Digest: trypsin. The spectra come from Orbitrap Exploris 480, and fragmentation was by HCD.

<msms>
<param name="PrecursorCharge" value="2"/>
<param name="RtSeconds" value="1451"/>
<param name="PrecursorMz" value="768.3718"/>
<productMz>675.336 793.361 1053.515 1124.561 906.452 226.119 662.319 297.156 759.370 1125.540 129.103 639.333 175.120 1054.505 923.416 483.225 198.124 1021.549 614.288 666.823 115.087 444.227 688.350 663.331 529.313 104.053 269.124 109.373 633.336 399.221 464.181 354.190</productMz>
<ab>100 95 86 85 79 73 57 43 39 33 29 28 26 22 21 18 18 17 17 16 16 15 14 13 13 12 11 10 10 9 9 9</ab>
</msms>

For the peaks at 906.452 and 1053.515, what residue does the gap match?
The observed gap, 147.063, agrees with the residue mass of phenylalanine (F), 147.068.

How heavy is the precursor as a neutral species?
Subtract 1.00728 from the m/z and multiply the result by 2: 1534.729 Da.

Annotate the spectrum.
  175.120 y1
  662.319 y7
  793.361 y8
  906.452 y9
  1053.515 y10
  1124.561 y11
  675.336 y13^2
  483.225 b5
  666.823 y13-17^2
  759.370 precursor-18^2
  198.124 internal PQ-28
  226.119 internal PQ
  297.156 internal PQA
  444.227 internal PQAF
  688.350 internal PQAFLM
  104.053 imm. M

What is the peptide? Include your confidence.
GEPQAFLMGNSATGR
Certainty: confident
Not ruled out: none in contention

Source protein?
Electron transfer flavoprotein subunit alpha (DEACI_0460, A0A8S0WVS4), residues 89 to 103.